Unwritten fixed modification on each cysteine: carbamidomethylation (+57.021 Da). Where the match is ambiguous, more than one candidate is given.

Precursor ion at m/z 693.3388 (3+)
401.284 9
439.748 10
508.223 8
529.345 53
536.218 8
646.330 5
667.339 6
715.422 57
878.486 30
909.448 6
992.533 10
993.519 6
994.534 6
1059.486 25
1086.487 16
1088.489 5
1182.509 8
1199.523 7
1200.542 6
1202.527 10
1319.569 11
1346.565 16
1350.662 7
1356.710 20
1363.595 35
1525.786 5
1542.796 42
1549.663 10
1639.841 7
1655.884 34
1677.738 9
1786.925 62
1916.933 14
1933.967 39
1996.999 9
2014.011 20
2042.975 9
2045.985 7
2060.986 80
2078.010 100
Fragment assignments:
y3 +LLR 401.284
y4 +Q 529.345
y5 +W 715.422
y6 +Y 878.486
y6^2 439.748
y7 +N 992.533
y10 +HNL 1356.710
y11 +W 1542.796
y12 +L 1655.884
y14 +MM(+15.99) 1933.967
b5 536.218
b9 1086.487
b10 +N 1200.542
b11 +Y 1363.595
b12 +W 1549.663
b13 +Q 1677.738
y11-NH3 1525.786
y14-NH3 1916.933
b10-H2O 1182.509
b11-NH3 1346.565
a5 508.223
p 2078.010
Possible identities:
  GSMM(+15.99)LWHNLNYWQLLR, 0.70
  GSM(+15.99)MLWHNLNYWQLLR, 0.25
The doubt is over which residue is modified.
Protein's organism: Mus musculus | Precursor neutral mass: 2076.995 Da

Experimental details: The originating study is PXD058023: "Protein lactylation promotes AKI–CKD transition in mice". The material is from Mus musculus. Conditions of this sample: material: kidney. For digestion, trypsin was used. Instrument | timsTOF Pro. The software merged each recognised isotope cluster into one peak at charge 1.